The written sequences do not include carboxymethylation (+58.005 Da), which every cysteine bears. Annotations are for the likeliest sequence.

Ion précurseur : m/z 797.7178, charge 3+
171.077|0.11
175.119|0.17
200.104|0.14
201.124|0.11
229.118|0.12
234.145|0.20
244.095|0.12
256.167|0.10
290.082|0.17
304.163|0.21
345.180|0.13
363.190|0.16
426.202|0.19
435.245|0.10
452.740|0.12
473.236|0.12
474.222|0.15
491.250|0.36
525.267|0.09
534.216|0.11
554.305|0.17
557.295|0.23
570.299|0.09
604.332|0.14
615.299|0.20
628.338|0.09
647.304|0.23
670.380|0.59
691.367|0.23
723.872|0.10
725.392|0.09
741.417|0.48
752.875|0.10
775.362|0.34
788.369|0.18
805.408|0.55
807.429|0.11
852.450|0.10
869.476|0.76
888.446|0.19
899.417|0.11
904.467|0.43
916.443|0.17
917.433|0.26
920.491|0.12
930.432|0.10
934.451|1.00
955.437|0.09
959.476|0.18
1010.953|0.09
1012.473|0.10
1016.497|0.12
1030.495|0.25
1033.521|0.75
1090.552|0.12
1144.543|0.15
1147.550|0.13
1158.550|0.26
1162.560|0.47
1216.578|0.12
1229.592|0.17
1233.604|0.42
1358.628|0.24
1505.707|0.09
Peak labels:
| m/z | ion |
|---|---|
| 234.145 | y_2 +SK |
| 363.190 | y_3 +E |
| 491.250 | y_4 +Q |
| 604.332 | y_5 +I |
| 691.367 | y_6 +S |
| 805.408 | y_7 +N |
| 934.451 | y_8 +E |
| 1033.521 | y_9 +V |
| 1162.560 | y_10 +E |
| 1233.604 | y_11 +A |
| 1010.953 | y_18^2 |
| 557.295 | b_5 |
| 670.380 | b_6 +I |
| 741.417 | b_7 +A |
| 869.476 | b_8 +Q |
| 435.245 | b_8^2 |
| 1030.495 | b_9 +C |
| 1158.550 | b_10 +Q |
| 1229.592 | b_11 +A |
| 615.299 | b_11^2 |
| 1358.628 | b_12 +E |
| 345.180 | y_3-H2O |
| 473.236 | y_4-H2O |
| 474.222 | y_4-NH3 |
| 916.443 | y_8-H2O |
| 917.433 | y_8-NH3 |
| 1016.497 | y_9-NH3 |
| 1144.543 | y_10-H2O |
| 1216.578 | y_11-NH3 |
| 852.450 | b_8-NH3 |
| 1012.473 | b_9-H2O |
| 200.104 | int. AQ |
| 201.124 | int. SI |
| 229.118 | int. DI |
| 244.095 | int. EN |
| 290.082 | int. QC |
Rank 1: KLEADIAQCQAEVENSIQESK (confidence 99%)
Error: +1.9 ppm
Matched intensity: 70%
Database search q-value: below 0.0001
Order not shown by the fragments: K1-E3, A4-D5, S20-K21

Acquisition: The sample was prepared from Sus scrofa. Digestion was done with trypsin. The mass spectrometer was Orbitrap Fusion.